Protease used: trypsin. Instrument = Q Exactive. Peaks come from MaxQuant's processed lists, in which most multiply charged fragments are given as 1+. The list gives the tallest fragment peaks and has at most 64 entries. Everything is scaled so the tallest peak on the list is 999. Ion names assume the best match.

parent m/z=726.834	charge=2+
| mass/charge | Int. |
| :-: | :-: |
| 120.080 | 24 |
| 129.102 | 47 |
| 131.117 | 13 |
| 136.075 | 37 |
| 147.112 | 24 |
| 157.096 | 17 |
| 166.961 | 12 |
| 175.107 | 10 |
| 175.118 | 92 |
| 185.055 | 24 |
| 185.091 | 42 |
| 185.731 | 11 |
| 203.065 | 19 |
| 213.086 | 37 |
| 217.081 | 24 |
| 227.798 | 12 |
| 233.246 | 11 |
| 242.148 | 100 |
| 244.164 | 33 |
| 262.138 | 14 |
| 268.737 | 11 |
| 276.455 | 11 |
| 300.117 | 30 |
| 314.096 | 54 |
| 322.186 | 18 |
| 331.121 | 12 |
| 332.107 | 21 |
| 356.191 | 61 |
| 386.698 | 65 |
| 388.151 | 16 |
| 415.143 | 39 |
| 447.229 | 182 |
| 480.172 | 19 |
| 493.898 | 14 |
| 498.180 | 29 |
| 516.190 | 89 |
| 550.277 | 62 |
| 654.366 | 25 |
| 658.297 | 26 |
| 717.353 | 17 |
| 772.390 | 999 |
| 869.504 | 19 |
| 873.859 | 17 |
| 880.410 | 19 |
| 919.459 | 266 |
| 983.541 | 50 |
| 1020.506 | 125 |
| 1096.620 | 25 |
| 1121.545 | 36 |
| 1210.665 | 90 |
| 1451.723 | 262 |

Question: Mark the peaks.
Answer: 175.118 -> y1 +R | 447.229 -> y4 +GNT | 772.390 -> y7 +PLD | 386.698 -> y7++ | 919.459 -> y8 +F | 1020.506 -> y9 +T | 1121.545 -> y10 +T | 203.065 -> b2 +DS | 332.107 -> b3 +E | 185.055 -> b2-H2O | 314.096 -> b3-H2O | 415.143 -> b4-H2O | 516.190 -> b5-H2O | 217.081 -> internal SE | 120.080 -> immonium F

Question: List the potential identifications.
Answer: DSETTFPLDGNTR (0.99)

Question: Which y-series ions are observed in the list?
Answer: y1, y4, y7, y8, y9 and y10.